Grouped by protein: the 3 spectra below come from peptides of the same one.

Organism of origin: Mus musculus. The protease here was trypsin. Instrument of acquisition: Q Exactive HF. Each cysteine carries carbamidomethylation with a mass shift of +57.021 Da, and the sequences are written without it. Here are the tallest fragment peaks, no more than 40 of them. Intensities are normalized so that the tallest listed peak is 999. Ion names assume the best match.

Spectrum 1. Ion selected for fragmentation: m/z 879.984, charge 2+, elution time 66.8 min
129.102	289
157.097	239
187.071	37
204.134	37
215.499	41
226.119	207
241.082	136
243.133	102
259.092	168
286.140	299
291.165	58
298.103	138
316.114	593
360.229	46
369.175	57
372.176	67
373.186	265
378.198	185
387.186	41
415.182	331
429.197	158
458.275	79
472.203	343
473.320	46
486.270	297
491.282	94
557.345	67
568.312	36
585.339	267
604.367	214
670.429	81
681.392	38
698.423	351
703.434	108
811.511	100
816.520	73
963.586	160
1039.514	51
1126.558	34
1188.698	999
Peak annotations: 129.10 a1; 157.10 b1; 187.07 internal-EG; 204.13 y2; 226.12 internal-PQ; 241.08 internal-EE-H2O; 259.09 internal-EE; 286.14 b2; 291.17 y3; 298.10 internal-EEG-H2O; 316.11 internal-EEG; 360.23 internal-FLV; 373.19 internal-PQF; 378.20 y4; 387.19 a3; 415.18 b3; 472.20 b4; 486.27 internal-PQFL; 491.28 y5; 585.34 internal-PQFLV; 604.37 y6; 698.42 internal-PQFLVL; 703.43 y7; 816.52 y8; 963.59 y9; 1039.51 b9-NH3; 1188.70 y11
Best match: [+43.0058]-IEEGVPQFLVLISSGK
Match confidence: 90%

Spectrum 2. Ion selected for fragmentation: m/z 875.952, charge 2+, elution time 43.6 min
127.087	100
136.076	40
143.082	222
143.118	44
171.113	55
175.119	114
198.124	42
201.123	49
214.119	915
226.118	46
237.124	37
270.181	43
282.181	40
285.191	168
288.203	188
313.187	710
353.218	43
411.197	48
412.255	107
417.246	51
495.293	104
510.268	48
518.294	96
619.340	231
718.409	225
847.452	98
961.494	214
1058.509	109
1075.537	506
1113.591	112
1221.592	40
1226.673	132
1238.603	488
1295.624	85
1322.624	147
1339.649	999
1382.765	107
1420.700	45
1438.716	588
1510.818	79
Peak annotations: 136.08 imm(Y); 143.08 b1; 143.12 internal-AV-CO; 171.11 internal-AV; 175.12 y1; 201.12 internal-VT; 214.12 b2; 270.18 internal-AVV; 285.19 a3; 288.20 y2; 313.19 b3; 412.26 b4; 417.25 y3; 495.29 b5-H2O; 518.29 y4; 619.34 y5; 718.41 y6; 847.45 y7; 961.49 y8; 1058.51 y9-NH3; 1075.54 y9; 1238.60 y10; 1322.62 y11-NH3; 1339.65 y11; 1420.70 y12-H2O; 1438.72 y12
Best match: [+43.0058]-VAVVTYNNEVTTEIR
Match confidence: 90%

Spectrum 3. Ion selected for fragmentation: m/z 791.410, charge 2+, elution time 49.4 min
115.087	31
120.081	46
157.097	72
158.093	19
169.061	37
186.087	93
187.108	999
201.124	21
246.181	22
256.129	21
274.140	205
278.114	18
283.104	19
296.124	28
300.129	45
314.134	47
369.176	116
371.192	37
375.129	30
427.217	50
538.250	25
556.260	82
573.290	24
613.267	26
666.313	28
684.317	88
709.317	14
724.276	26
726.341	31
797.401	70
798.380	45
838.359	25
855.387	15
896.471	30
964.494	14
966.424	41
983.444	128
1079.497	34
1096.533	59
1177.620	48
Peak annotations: 158.09 a2; 169.06 b2-NH3; 186.09 b2; 187.11 y2; 201.12 internal-LS; 256.13 y3-H2O; 274.14 y3; 283.10 b3-NH3; 296.12 internal-PSE-H2O; 300.13 b3; 314.13 internal-PSE; 371.19 internal-LEQ; 427.22 internal-PSEL; 556.26 internal-PSELE; 684.32 internal-PSELEQ; 709.32 b7-NH3; 726.34 b7; 838.36 b8-NH3; 855.39 b8; 966.42 b9-NH3; 983.44 b9; 1079.50 b10-NH3; 1096.53 b10
Best match: NANPSELEQIVLSPA
Match confidence: 99%

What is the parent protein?
Collagen alpha-3(VI) chain (Col6a3, E9PWQ3).